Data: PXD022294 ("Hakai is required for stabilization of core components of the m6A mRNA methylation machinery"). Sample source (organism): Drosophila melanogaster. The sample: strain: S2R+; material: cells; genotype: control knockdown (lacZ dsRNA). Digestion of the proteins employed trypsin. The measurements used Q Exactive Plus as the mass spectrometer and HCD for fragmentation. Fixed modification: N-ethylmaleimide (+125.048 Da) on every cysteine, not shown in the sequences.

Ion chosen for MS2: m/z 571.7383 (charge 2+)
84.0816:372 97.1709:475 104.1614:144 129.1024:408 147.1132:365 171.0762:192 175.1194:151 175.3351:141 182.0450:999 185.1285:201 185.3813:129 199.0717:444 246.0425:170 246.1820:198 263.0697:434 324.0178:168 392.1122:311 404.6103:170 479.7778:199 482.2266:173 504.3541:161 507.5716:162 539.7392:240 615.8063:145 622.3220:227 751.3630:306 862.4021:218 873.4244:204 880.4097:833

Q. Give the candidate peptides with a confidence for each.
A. DM[+15.9949]EEQTM[+15.9949]VK
Match probability: 0.99
Close rivals: none found

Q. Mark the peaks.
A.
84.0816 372 immonium K-NH3
97.1709 475 n/a
104.1614 144 n/a
129.1024 408 y1-H2O+
147.1132 365 y1+
171.0762 192 n/a
175.1194 151 n/a
175.3351 141 n/a
182.0450 999 n/a
185.1285 201 n/a
185.3813 129 n/a
199.0717 444 b2-CH4SO+
246.0425 170 n/a
246.1820 198 y2+
263.0697 434 b2+
324.0178 168 n/a
392.1122 311 b3+
404.6103 170 n/a
479.7778 199 n/a
482.2266 173 n/a
504.3541 161 n/a
507.5716 162 n/a
539.7392 240 parent-CH4SO++
615.8063 145 n/a
622.3220 227 y5+
751.3630 306 y6+
862.4021 218 y7-H2O+
873.4244 204 n/a
880.4097 833 y7+

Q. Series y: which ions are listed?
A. y1, y2, y5, y6 and y7.

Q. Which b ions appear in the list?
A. b2 and b3.

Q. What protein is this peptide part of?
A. BcDNA.GH06032 (BcDNA.GH06032, Q9Y139), residues 953 to 961; the same sequence is also encoded elsewhere (other genes: 2).